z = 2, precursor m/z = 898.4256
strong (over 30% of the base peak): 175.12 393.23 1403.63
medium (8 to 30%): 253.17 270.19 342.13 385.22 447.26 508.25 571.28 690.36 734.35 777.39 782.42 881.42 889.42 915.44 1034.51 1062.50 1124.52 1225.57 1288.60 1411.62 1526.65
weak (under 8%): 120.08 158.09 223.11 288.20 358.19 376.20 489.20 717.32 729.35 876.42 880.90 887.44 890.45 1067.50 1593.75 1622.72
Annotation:
y3 393.23
b12 1403.63
y1 175.12
y6 734.35
b9 1062.50
y4 508.25
y7 881.42
y10 1225.57
b2-17 253.17
b3 385.22
b5 571.28
a9 1034.51
precursor-18(2+) 889.42
int PED 342.13
b11 1288.60
y9 1124.52
y12 1411.62
y13 1526.65
b8 915.44
b2 270.19
y8 1067.50
a8 887.44
y6-17 717.32
y1-17 158.09
immonium F 120.08
int FPED 489.20
y3-17 376.20
b7 729.35
Interpretation: LRDGETGWFPEDFAR
How sure: 99%
Chemical formula: C81H114N22O25 | Monoisotopic mass: 1794.8325 Da | Precursor mass error: +2.3 ppm | Explained intensity: 85% | Neutral mass: 1794.837 Da

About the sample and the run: Organism(s): Homo sapiens. Digestion protease: trypsin. How were the ions fragmented? By HCD.